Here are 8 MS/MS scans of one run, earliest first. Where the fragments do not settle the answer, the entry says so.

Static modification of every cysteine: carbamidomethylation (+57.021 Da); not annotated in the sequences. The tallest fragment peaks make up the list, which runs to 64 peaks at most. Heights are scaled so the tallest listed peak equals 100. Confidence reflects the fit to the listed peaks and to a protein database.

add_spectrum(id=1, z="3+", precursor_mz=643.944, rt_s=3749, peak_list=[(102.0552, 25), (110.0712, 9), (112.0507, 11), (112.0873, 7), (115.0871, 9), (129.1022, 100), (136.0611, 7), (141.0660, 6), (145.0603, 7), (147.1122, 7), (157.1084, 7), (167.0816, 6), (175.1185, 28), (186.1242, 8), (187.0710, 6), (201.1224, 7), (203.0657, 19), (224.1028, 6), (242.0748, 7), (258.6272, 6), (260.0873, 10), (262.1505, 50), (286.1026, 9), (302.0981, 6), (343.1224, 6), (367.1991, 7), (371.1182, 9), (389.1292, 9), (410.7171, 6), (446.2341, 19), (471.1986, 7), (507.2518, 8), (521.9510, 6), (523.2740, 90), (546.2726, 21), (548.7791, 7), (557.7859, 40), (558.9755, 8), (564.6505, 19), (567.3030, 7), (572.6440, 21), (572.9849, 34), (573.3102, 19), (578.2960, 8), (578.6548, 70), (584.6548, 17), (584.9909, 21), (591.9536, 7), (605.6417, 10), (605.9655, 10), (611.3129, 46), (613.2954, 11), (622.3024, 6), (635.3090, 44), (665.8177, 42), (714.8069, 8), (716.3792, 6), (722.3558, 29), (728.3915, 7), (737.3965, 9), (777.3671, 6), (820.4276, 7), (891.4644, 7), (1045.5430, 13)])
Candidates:
1. SN[+0.9840]GELS[+79.9663]ESPGAGKGASGSTR (confidence 0.90)
Elemental formula: C72H121N24O36P
Bond coverage: 11 of 19
Matched peaks: 102.0552 E immonium, 112.0873 R-NH3 immonium, 157.1084 y1-H2O, 175.1185 y1, 203.0657 b2, 242.0748 b3-H2O, 260.0873 b3, 302.0981 internal N[+0.9840]GE, 371.1182 b4-H2O, 389.1292 b4, 410.7171 y9^2, 446.2341 y10^2, 507.2518 y5, 523.2740 y12^2, 557.7859 y13-H2O^2, 578.2960 y6, 622.3024 y14-H2O^2, 635.3090 y7, 665.8177 y15-H3PO4^2, 714.8069 y15^2, 722.3558 y16-H3PO4^2, 820.4276 y9, 891.4644 y10, 1045.5430 y12

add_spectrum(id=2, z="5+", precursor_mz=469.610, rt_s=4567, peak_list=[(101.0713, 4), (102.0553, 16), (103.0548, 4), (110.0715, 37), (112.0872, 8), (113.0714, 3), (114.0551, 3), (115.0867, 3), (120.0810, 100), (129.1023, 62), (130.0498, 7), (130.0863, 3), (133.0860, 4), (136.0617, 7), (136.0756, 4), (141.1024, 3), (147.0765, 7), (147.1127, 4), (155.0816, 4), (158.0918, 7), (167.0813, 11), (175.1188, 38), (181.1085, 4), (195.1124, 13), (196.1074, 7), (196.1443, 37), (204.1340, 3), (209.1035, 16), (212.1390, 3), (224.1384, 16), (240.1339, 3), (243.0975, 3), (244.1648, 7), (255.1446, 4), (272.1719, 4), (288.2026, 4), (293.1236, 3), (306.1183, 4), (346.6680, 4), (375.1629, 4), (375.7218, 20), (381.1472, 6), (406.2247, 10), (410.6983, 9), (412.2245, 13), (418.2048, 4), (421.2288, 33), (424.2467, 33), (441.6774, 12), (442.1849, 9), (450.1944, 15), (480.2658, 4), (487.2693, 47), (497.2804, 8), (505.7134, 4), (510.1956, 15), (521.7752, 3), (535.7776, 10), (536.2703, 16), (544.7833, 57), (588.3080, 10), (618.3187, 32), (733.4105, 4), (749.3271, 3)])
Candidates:
1. HADGEKEDQFN[+0.9840]GS[+79.9663]PPRPQPR with an M+1 precursor (confidence 0.90)
Elemental formula: C95H144N31O37P
Bond coverage: 10 of 19
Matched peaks: 101.0713 Q immonium, 102.0553 E immonium, 110.0715 H immonium, 112.0872 R-NH3 immonium, 120.0810 F immonium, 158.0918 y1-NH3, 175.1188 y1, 181.1085 a2, 195.1124 internal PP, 209.1035 b2, 255.1446 y2-NH3, 272.1719 y2, 306.1183 b3-H2O, 375.1629 b7-H2O^2, 375.7218 y6^2, 381.1472 b4, 424.2467 y7^2, 441.6774 b8^2, 480.2658 y4-NH3, 487.2693 y9-H3PO4^2, 497.2804 y4, 505.7134 b9^2, 510.1956 b5, 544.7833 y10-H3PO4^2, 618.3187 y11-H3PO4^2, 733.4105 y6-NH3, 749.3271 b7-H2O

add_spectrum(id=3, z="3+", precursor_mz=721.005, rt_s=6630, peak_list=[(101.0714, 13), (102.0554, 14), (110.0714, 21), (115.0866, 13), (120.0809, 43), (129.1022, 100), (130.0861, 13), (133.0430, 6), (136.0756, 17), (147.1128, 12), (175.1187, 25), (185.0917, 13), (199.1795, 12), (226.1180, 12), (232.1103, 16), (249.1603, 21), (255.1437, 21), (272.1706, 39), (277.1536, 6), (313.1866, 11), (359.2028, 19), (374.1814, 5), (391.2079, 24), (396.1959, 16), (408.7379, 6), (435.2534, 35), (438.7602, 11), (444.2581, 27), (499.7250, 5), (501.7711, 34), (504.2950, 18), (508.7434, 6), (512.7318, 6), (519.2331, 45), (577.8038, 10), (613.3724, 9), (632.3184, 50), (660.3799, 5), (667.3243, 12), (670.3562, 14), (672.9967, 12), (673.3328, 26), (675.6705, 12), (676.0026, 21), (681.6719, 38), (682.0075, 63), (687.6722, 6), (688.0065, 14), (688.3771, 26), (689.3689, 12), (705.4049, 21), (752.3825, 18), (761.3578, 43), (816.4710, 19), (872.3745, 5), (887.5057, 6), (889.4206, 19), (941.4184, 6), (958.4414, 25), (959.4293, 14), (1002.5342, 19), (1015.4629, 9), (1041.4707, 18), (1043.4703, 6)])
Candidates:
1. FSRLPSKADTS[+79.9663]QEICSPR with an M+2 precursor (confidence 0.90)
2. FSRLPSKADT[+79.9663]SQEICSPR with an M+2 precursor (confidence 0.05)
Positional isomers that this scan does not fully resolve.
Elemental formula: C87H144N27O33PS
Bond coverage: 13 of 17
Matched peaks, taking the likeliest candidate: 101.0714 Q immonium, 102.0554 E immonium, 120.0809 F immonium, 133.0430 C(cam) immonium, 175.1187 y1, 185.0917 internal PS, 255.1437 y2-NH3, 272.1706 y2, 313.1866 internal PSK, 359.2028 y3, 374.1814 b3-NH3, 391.2079 b3, 408.7379 b7^2, 435.2534 b8-H2O^2, 444.2581 b8^2, 501.7711 b9^2, 504.2950 b4, 519.2331 y4, 632.3184 y5, 660.3799 a6, 687.6722 p-H3PO4^3, 688.0065 p-H3PO4^3 M+1, 688.3771 b6, 761.3578 y6, 816.4710 b7, 887.5057 b8, 889.4206 y7, 958.4414 y8-H3PO4, 1002.5342 b9

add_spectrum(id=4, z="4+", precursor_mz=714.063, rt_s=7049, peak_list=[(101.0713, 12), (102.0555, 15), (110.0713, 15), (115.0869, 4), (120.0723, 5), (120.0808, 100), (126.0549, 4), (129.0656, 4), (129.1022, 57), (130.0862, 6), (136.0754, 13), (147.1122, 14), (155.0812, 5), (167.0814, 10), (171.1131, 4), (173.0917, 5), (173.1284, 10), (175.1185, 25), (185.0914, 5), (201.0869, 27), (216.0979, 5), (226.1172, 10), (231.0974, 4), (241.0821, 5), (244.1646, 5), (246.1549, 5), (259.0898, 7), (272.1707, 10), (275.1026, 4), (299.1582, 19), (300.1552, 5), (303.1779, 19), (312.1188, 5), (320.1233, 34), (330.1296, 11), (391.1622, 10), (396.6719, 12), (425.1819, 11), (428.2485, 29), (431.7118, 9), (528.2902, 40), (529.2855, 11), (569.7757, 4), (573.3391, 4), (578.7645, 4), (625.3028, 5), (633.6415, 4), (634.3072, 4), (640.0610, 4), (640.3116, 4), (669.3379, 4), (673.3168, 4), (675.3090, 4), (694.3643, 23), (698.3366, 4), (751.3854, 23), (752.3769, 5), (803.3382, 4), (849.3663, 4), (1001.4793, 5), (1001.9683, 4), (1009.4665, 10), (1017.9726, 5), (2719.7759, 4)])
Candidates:
1. DGFAEEAPSTSRGPGGSQGSQGPS[+79.9663]PQGAR with an M+1 precursor (confidence 0.90)
Elemental formula: C112H175N38O48P
Bond coverage: 8 of 28
Matched peaks: 101.0713 Q immonium, 102.0555 E immonium, 120.0808 F immonium, 129.0656 internal GA, 155.0812 internal GP, 167.0814 internal PS-H2O, 173.0917 internal AE-CO, 175.1185 y1, 185.0914 internal PS, 201.0869 internal AE, 216.0979 internal SQ, 226.1172 internal PQ, 231.0974 internal EE-CO, 241.0821 internal EE-H2O, 246.1549 y2, 259.0898 internal EE, 299.1582 y6-H3PO4^2, 303.1779 y3, 312.1188 internal AEE-H2O, 320.1233 b3, 330.1296 internal AEE, 391.1622 b4, 396.6719 y7^2, 425.1819 y8^2, 528.2902 y5, 694.3643 y7-H3PO4, 751.3854 y8-H3PO4, 849.3663 y8, 1017.9726 y22-H3PO4^2

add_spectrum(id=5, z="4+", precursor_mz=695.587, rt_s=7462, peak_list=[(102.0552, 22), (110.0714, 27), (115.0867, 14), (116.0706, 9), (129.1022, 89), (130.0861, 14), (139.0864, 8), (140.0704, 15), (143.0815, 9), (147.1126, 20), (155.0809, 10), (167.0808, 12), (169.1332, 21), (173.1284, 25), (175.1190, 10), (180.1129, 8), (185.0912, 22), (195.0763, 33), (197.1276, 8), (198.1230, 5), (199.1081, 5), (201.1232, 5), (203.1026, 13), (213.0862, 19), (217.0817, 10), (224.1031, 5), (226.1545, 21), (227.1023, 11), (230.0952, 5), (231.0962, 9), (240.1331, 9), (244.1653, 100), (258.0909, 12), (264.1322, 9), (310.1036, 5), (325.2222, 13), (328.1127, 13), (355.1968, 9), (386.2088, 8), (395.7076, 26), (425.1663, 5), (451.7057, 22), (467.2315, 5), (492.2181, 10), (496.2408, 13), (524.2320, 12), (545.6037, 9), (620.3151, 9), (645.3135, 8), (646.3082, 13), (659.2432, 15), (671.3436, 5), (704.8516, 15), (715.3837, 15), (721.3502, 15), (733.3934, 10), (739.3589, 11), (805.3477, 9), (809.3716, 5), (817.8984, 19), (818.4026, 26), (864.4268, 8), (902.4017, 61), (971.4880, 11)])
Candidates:
1. ETDPVKS[+79.9663]PPLPEHQKIPCNSAEPK with an M+1 precursor (confidence 0.85)
Elemental formula: C117H189N32O42PS
Bond coverage: 9 of 23
Matched peaks: 102.0552 a1, 110.0714 H immonium, 129.1022 y1-H2O, 130.0861 y1-NH3, 147.1126 y1, 169.1332 internal PV-CO, 197.1276 internal PV, 199.1081 internal PE-CO, 203.1026 a2, 213.0862 b2-H2O, 217.0817 internal TD, 226.1545 y2-H2O, 227.1023 internal PE, 230.0952 internal PC-CO, 231.0962 b2, 244.1653 y2, 258.0909 internal PC, 325.2222 internal PVK, 328.1127 b3-H2O, 355.1968 y3-H2O, 425.1663 b4-H2O, 451.7057 y8^2, 467.2315 b9-H3PO4^2, 492.2181 internal PVKS[+79.9663], 524.2320 b5-H2O, 545.6037 y14^3, 620.3151 internal PEHQK, 645.3135 y6, 659.2432 internal PCNSAE, 704.8516 y12^2, 733.3934 internal PEHQKI, 739.3589 b7-H3PO4, 805.3477 y7, 809.3716 b14-H2O^2, 817.8984 y14^2, 818.4026 y14^2 M+1, 902.4017 y8, 971.4880 y17^2

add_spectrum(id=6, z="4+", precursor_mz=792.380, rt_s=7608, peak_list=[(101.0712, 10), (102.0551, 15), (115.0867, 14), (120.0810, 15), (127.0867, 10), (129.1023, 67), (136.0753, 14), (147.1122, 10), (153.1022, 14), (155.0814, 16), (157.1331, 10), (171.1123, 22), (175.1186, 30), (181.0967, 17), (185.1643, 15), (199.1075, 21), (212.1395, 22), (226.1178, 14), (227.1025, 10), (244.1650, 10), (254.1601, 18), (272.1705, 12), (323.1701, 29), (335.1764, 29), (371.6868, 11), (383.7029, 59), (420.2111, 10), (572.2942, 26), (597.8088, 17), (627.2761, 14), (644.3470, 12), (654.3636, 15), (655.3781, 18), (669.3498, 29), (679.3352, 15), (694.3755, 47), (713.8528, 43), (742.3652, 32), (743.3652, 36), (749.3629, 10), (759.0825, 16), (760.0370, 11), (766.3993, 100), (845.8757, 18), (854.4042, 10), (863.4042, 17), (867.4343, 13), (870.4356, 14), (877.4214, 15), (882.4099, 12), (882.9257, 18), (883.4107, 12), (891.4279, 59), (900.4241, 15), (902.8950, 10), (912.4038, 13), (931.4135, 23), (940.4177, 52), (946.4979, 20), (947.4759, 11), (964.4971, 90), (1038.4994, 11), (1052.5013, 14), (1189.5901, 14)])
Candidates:
1. RPCTLNPAQRYS[+79.9663]PSNGPPQPTPPPHYR with an M+1 precursor (confidence 0.95)
Elemental formula: C135H206N43O42PS
Bond coverage: 14 of 26
Matched peaks: 101.0712 Q immonium, 127.0867 internal GP-CO, 136.0753 Y immonium, 155.0814 internal GP, 171.1123 internal PT-CO, 175.1186 y1, 181.0967 internal PT-H2O, 199.1075 internal PT, 226.1178 internal PQ, 254.1601 b2, 323.1701 internal PPQ, 335.1764 y5^2, 371.6868 b6^2, 383.7029 y6^2, 420.2111 b7^2, 572.2942 y4, 597.8088 b10^2, 627.2761 b16^3, 669.3498 y5, 679.3352 b11^2, 713.8528 b12-H3PO4^2, 742.3652 b6, 743.3652 b6 M+1, 749.3629 y6-NH3, 766.3993 y6, 845.8757 b14-H2O^2, 867.4343 y7, 891.4279 b16-H3PO4^2, 902.8950 b15-H2O^2, 931.4135 b16-H2O^2, 940.4177 b16^2, 946.4979 y8-H2O, 947.4759 y8-NH3, 964.4971 y8, 1038.4994 b9, 1052.5013 b19-H3PO4^2, 1189.5901 y10

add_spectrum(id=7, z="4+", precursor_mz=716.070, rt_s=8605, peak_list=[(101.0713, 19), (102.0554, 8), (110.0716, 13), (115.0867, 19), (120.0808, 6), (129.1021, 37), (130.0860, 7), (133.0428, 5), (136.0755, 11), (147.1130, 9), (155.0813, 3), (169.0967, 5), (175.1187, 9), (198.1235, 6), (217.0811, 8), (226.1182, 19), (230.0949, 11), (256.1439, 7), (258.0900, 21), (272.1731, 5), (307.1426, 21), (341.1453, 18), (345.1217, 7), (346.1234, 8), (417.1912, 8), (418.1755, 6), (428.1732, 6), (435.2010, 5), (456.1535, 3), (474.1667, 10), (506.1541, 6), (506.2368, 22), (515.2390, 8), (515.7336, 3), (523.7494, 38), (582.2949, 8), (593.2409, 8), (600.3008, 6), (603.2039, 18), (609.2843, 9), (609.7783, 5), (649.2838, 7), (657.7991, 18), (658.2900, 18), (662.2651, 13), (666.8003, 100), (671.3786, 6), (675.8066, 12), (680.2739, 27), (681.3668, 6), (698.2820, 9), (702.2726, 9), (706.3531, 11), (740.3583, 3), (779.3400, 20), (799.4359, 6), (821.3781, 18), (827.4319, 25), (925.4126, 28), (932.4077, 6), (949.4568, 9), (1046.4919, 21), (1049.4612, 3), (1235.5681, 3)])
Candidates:
1. RIS[+79.9663]SSSVQPCSEEVSTPQDSLAQCK with an M+1 precursor (confidence 0.55)
2. RISS[+79.9663]SSVQPCSEEVSTPQDSLAQCK with an M+1 precursor (confidence 0.25)
3. RISSS[+79.9663]SVQPCSEEVSTPQDSLAQCK with an M+1 precursor (confidence 0.05)
Positional isomers that this scan does not fully resolve.
Matched peaks, taking the likeliest candidate: 101.0713 Q immonium, 102.0554 E immonium, 129.1021 y1-H2O, 130.0860 y1-NH3, 133.0428 C(cam) immonium, 147.1130 y1, 307.1426 y2, 341.1453 internal PQD, 345.1217 internal PCS, 346.1234 internal SEE, 417.1912 y3-H2O, 418.1755 y3-NH3, 428.1732 internal PQDS, 435.2010 y3, 474.1667 internal PCSE, 506.1541 internal CSEE, 506.2368 y4, 515.2390 y9-NH3^2, 523.7494 y9^2, 593.2409 b5-H2O, 603.2039 internal PCSEE, 680.2739 b6-H2O, 698.2820 b6, 702.2726 internal PCSEEV, 706.3531 y6, 779.3400 b7-H2O, 821.3781 y7, 827.4319 b8-H3PO4, 925.4126 b8, 932.4077 y8-NH3, 1046.4919 y9

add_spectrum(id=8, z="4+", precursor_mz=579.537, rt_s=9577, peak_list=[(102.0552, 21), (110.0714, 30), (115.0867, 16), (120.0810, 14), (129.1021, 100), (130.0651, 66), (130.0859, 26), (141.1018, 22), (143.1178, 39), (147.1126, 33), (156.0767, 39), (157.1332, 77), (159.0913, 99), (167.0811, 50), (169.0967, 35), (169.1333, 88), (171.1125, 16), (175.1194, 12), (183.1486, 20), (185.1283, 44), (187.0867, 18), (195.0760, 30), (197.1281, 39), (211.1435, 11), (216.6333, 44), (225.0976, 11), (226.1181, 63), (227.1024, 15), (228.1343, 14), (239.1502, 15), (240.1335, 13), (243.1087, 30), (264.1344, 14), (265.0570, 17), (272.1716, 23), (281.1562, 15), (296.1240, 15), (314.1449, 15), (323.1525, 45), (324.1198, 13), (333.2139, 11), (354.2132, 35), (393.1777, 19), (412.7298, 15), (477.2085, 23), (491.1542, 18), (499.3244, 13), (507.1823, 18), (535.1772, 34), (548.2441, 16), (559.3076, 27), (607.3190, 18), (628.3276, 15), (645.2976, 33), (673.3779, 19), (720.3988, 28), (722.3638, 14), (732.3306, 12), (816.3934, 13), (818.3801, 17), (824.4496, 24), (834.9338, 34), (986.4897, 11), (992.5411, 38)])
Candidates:
1. LAPVPS[+79.9663]PEPQKPAPVS[+79.9663]PESVK with an M+1 precursor (confidence 0.90)
Elemental formula: C98H162N24O36P2
Bond coverage: 6 of 20
Matched peaks: 102.0552 E immonium, 129.1021 y1-H2O, 130.0859 y1-NH3, 147.1126 y1, 157.1332 a2, 185.1283 b2, 333.2139 y3, 354.2132 internal PQK, 412.7298 y8-H3PO4^2, 491.1542 internal PS[+79.9663]PE, 559.3076 y5, 628.3276 y6-H3PO4, 645.2976 b6, 673.3779 y13-H3PO4^2, 722.3638 y13^2, 824.4496 y8-H3PO4, 992.5411 y10-H3PO4

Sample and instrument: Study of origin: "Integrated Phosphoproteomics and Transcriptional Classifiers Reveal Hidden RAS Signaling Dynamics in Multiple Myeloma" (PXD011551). Sample origin: Homo sapiens. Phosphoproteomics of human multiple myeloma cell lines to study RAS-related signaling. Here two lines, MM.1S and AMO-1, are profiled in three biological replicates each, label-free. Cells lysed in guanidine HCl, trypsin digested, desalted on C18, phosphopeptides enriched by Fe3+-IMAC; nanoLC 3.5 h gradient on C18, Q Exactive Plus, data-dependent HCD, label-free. Sample conditions: health: multiple myeloma; strain: AMO-1; extract: phosphopeptide enrichment (Fe3+-IMAC). Proteins were proteolysed with trypsin. MS instrument: Q Exactive Plus | fragmentation: HCD.